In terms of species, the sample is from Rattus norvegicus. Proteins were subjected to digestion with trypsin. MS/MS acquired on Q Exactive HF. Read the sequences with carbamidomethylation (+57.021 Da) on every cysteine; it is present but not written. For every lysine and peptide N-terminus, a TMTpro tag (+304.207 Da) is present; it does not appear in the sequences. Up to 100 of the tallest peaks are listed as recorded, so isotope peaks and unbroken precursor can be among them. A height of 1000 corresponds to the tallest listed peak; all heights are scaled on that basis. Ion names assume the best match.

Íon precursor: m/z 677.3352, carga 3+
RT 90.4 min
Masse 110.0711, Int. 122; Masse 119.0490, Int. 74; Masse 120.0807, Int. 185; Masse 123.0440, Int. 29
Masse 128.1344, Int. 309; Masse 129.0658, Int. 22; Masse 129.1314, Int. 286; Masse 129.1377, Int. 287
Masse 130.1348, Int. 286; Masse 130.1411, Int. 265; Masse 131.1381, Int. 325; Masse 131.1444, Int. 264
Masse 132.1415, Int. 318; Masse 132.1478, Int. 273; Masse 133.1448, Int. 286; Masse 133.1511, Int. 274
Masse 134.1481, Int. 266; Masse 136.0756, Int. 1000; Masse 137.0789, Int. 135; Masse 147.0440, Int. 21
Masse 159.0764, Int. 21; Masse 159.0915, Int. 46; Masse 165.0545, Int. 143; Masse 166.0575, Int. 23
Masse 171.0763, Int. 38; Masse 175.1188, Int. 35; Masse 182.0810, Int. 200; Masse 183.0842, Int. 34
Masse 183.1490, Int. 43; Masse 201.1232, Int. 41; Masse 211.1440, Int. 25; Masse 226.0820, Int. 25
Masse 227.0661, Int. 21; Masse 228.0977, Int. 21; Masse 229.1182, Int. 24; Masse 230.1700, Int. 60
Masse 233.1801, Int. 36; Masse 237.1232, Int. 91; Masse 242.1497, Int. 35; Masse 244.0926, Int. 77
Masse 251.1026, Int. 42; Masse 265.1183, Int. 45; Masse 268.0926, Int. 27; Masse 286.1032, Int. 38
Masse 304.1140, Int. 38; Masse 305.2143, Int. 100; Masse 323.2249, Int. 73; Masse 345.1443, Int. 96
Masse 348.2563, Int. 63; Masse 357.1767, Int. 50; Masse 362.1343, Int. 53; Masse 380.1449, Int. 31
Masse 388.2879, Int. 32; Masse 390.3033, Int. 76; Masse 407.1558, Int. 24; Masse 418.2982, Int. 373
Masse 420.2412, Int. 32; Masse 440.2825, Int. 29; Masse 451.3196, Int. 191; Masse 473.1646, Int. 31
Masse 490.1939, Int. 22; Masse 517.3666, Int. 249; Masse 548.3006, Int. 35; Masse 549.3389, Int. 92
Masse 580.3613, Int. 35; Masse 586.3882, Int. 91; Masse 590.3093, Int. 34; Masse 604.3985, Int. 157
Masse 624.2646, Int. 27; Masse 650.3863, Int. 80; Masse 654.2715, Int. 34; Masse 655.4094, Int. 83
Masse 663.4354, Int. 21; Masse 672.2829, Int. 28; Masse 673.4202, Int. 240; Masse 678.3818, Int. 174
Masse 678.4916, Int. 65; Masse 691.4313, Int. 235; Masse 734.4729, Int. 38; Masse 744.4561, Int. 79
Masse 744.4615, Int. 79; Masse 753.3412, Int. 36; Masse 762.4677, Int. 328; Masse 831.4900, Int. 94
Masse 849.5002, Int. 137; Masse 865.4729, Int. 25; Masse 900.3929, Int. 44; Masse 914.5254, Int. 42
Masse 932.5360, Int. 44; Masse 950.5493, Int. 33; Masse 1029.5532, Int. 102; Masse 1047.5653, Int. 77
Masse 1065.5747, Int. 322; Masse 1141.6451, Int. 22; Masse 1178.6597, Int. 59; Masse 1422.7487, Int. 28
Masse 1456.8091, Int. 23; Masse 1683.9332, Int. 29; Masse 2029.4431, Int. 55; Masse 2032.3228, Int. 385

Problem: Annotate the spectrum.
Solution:
  128.1344 reporter
  129.1314 reporter
  129.1377 reporter
  130.1348 reporter
  130.1411 reporter
  131.1381 reporter
  131.1444 reporter
  132.1415 reporter
  132.1478 reporter
  133.1448 reporter
  133.1511 reporter
  134.1481 reporter
  136.0756 Imm-Y
  137.0789 Imm-Y isotope
  159.0764 SA internal
  182.0810 y1
  183.0842 y1 isotope
  201.1232 DL-CO internal
  229.1182 DL internal
  237.1232 YT-CO internal
  242.1497 LQ internal
  244.0926 QD internal
  265.1183 YT internal
  286.1032 STD-H2O internal
  304.1140 STD internal
  305.2143 cleaved tag
  345.1443 y2
  357.1767 DLQ internal
  362.1343 DYT-H2O internal
  380.1449 DYT internal
  390.3033 a1
  407.1558 QDY internal
  418.2982 b1
  517.3666 b2
  586.3882 b3-H2O
  604.3985 b3
  663.4354 a4
  673.4202 b4-H2O
  691.4313 b4
  734.4729 a5
  744.4561 b5-H2O
  762.4677 b5
  831.4900 b6-H2O
  849.5002 b6
  932.5360 b7-H2O
  950.5493 b7
  1047.5653 b8-H2O
  1065.5747 b8
  1178.6597 b9

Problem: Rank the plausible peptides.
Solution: {"IVSSASTDLQDYTYY": 0.99}

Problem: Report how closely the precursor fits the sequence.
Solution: Calculation gives m/z 677.3357, hence an error of -0.7 ppm.

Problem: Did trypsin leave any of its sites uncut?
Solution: Zero.